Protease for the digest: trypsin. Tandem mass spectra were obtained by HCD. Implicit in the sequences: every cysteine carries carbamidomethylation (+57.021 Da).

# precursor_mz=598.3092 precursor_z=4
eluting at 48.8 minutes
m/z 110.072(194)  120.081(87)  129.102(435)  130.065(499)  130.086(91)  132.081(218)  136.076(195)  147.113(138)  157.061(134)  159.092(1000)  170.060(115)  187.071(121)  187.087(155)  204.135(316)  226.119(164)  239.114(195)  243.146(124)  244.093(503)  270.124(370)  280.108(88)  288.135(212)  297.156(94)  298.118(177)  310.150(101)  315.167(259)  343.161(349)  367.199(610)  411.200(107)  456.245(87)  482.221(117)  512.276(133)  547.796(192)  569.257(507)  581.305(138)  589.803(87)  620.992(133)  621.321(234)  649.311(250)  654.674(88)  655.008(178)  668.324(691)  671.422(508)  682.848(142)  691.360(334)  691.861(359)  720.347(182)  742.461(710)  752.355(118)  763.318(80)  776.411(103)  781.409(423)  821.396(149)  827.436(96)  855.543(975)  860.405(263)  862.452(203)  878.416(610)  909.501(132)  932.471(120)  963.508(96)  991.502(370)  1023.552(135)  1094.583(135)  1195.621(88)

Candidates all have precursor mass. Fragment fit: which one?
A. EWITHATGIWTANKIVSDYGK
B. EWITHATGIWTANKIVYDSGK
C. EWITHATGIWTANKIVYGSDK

Chosen: A (EWITHATGIWTANKIVSDYGK).

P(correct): 99%
Fragment annotation: 110.072 immonium H, 129.102 y1-H2O, 130.086 y1-NH3, 136.076 immonium Y, 147.113 y1, 159.092 immonium W, 204.135 y2, 239.114 int TH, 243.146 int NK, 288.135 a2, 298.118 b2-H2O, 310.150 int THA, 367.199 y3, 411.200 b3-H2O, 482.221 y4, 512.276 y9(2+), 547.796 y10(2+), 569.257 y5, 589.803 y11-NH3(2+), 620.992 y17(3+), 621.321 y17(3+) 13C, 649.311 b5-H2O, 654.674 y18(3+), 655.008 y18(3+) 13C, 668.324 y6, 682.848 y12-NH3(2+), 691.360 y12(2+), 691.861 y12(2+) 13C, 720.347 b6-H2O, 776.411 y14(2+), 781.409 y7, 821.396 b7-H2O, 862.452 y16(2+), 878.416 b8-H2O, 909.501 y8, 991.502 b9-H2O, 1023.552 y9, 1094.583 y10, 1195.621 y11